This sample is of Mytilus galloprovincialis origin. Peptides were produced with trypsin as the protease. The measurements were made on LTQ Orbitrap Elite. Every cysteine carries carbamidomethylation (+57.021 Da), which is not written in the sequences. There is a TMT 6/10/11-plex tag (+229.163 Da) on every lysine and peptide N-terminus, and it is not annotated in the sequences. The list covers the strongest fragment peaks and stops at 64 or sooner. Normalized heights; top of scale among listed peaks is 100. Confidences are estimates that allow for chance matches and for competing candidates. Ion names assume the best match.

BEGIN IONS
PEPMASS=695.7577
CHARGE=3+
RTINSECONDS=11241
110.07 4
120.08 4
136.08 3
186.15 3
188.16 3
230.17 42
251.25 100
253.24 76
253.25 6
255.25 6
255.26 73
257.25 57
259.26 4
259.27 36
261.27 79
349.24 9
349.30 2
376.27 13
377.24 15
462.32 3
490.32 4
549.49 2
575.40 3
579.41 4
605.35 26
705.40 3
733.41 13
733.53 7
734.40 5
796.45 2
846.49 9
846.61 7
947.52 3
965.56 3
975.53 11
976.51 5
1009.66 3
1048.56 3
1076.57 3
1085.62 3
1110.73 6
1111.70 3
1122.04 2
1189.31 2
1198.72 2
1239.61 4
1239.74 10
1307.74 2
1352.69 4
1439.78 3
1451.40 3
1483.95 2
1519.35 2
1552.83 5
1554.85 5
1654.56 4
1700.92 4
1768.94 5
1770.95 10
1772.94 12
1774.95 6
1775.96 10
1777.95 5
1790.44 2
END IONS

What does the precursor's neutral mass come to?
The calculation (m/z − 1.00728) × 3 returns 2084.251 Da.

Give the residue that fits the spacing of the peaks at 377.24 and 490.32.
Gap: 113.08 | Match: leucine or isoleucine (L/I) | Residue mass: 113.08

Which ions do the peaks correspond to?
ion	m/z
y1	376.27
y2	733.53
y3	846.61
y4	1009.66
y5	1110.73
b1	377.24
b2	490.32
b3	605.35
b4	733.41
b5	846.49
b6	975.53
b7	1076.57
a1	349.24
a2	462.32
F immonium	120.08
Y immonium	136.08
intact tag	230.17

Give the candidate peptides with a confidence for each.
FLDQLETYLKK
Estimated confidence: near certain, 99%

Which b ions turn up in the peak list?
b1, b2, b3, b4, b5, b6 and b7.

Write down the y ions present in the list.
y1, y2, y3, y4 and y5.